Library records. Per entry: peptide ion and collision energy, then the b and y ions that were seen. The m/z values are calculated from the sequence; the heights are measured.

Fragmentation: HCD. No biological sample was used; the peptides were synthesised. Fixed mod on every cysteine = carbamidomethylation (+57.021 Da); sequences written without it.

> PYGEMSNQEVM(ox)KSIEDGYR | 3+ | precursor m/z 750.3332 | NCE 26
175.119	67	y1
261.123	333	b2
395.204	133	y3
447.187	133	b4
639.273	67	y5
836.386	200	y14 2+
839.389	133	y7
901.906	200	y15 2+
967.484	67	y8
994.938	999	y17 2+
1076.470	400	y18 2+

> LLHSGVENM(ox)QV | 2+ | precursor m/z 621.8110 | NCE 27
118.086	50	y1
227.175	70	b2
246.145	350	y2
364.234	350	b3
393.180	180	y3
425.725	280	b8 2+
451.266	140	b4
499.242	999	b9 2+
507.223	100	y4
563.271	270	b10 2+
607.356	490	b6
636.266	20	y5
736.399	500	b7
850.442	799	b8
879.388	30	y8
997.477	709	b9
1016.447	40	y9
1125.536	100	b10

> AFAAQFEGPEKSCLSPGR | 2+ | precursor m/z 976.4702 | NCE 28
175.119	90	y1
219.113	205	b2
290.150	397	b3
329.193	525	y3
361.187	166	b4
416.225	243	y4
489.246	230	b5
636.314	243	b6
658.817	77	y12 2+
689.340	77	y6
732.351	295	y13 2+
765.357	230	b7
776.372	333	y7
796.380	282	y14 2+
831.899	307	y15 2+
867.417	551	y16 2+
904.467	115	y8
1130.562	461	y10
1187.584	999	y11
1316.626	551	y12
1463.695	346	y13
1591.753	90	y14